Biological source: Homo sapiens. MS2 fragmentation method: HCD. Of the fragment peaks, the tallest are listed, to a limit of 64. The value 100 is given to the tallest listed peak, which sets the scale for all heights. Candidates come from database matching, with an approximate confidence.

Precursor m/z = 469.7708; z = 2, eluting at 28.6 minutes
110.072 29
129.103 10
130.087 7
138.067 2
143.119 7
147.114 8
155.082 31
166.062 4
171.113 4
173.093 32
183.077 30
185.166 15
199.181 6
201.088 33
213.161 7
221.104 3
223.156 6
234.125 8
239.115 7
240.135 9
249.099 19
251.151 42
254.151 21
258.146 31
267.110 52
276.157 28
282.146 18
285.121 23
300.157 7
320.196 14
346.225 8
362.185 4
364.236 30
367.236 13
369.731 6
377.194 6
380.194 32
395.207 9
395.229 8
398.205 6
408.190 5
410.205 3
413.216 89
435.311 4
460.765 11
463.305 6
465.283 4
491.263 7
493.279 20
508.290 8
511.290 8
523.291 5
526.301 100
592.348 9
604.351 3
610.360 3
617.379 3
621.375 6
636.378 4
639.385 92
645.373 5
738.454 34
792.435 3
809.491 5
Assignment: EAVLLHEK
Assignment confidence: 0.99
Lower-ranked matches: none close
Theoretical neutral mass: 937.5233 Da; Precursor mass error: +4.0 ppm; Matched intensity: 82%; Bond coverage: 7 of 7; Species: Homo sapiens; Residues whose order the peaks leave open: none
Peak assignments:
y4+	526.301
y5+	639.385
y3+	413.216
internal HE	267.110
internal LH	251.151
y6+	738.454
b2+	201.088
a2+	173.093
internal LHE	380.194
y2-H2O+	258.146
b2-H2O+	183.077
internal LLH	364.236
immonium H	110.072
y2+	276.157
internal LLHE	493.279
internal HE-H2O	249.099
b3-H2O+	282.146
internal VL-CO	185.166
y5++	320.196
parent-H2O++	460.765
y1-H2O+	129.103
y3-H2O+	395.207
b4-H2O+	395.229
y4-H2O+	508.290
y1+	147.114
b3+	300.157
internal AV-CO	143.119
internal HE-CO	239.115
internal VL	213.161
y1-NH3+	130.087
internal VLLH	463.305
internal LH-CO	223.156
y6++	369.731
y5-H2O+	621.375
b6-H2O+	645.373
y7+	809.491
internal AV	171.113
internal LHE-H2O	362.185
b7+	792.435